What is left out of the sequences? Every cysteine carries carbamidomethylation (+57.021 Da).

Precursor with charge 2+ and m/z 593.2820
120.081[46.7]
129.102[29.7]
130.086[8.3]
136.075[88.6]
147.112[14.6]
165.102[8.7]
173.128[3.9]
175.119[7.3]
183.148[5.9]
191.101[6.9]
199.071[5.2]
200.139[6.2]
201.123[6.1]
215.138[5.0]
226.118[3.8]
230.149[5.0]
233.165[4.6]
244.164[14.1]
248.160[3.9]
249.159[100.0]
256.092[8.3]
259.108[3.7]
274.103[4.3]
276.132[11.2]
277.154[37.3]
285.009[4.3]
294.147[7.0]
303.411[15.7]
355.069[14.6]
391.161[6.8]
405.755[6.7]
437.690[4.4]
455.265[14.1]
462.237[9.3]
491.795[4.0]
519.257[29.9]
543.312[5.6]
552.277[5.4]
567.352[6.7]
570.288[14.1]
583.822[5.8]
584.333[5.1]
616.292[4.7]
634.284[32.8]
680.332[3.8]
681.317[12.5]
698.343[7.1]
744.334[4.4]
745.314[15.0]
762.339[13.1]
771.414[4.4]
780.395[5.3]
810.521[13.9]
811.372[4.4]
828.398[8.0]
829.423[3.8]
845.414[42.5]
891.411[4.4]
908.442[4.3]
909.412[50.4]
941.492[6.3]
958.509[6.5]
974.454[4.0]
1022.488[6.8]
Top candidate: YLFQDGPAM(ox)K
Confidence: 0.99
Formula: C54H80N12O16S
Intensity explained: 69%
Bond coverage: 8 of 9
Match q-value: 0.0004
Precursor neutral mass: 1184.549 Da
Order not fixed by the main ion series: P7-A8
Matched peaks: imm. F = 120.081, y1-H2O = 129.102, y1-NH3 = 130.086, imm. Y = 136.075, y1 = 147.112, int GPA = 226.118, y2-CH4SO = 230.149, a2 = 249.159, int FQ = 276.132, b2 = 277.154, y2 = 294.147, int FQD = 391.161, y4 = 462.237, y5 = 519.257, b4 = 552.277, y6-CH4SO = 570.288, y6 = 634.284, y7-CH4SO = 698.343, y7-H2O = 744.334, y7-NH3 = 745.314, y7 = 762.339, y8-CH4SO = 845.414, y8 = 909.412, y9 = 1022.488

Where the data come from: Digestion of the proteins employed trypsin. The experiment used HCD for fragmentation.